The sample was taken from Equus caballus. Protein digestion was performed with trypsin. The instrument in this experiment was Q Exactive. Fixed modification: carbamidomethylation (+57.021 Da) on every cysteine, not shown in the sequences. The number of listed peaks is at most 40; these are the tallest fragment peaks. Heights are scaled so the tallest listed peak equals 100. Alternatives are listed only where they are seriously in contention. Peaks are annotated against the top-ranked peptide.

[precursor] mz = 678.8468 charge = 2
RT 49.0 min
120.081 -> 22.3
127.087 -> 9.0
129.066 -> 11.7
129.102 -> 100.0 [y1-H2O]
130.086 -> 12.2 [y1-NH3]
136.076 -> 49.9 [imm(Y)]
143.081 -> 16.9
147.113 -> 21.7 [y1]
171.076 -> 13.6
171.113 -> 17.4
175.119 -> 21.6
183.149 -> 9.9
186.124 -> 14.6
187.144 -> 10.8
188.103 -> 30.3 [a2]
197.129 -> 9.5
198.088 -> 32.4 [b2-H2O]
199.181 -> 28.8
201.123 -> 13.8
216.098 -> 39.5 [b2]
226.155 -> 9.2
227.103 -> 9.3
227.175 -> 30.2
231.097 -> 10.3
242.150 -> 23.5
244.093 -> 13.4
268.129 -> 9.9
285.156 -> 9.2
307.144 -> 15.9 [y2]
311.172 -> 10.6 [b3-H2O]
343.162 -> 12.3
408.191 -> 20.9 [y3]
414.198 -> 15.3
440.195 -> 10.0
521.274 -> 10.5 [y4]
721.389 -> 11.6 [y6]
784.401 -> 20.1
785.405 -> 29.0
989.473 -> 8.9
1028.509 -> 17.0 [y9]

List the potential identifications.
NTISGYSLLTCK
Estimated probability: 99%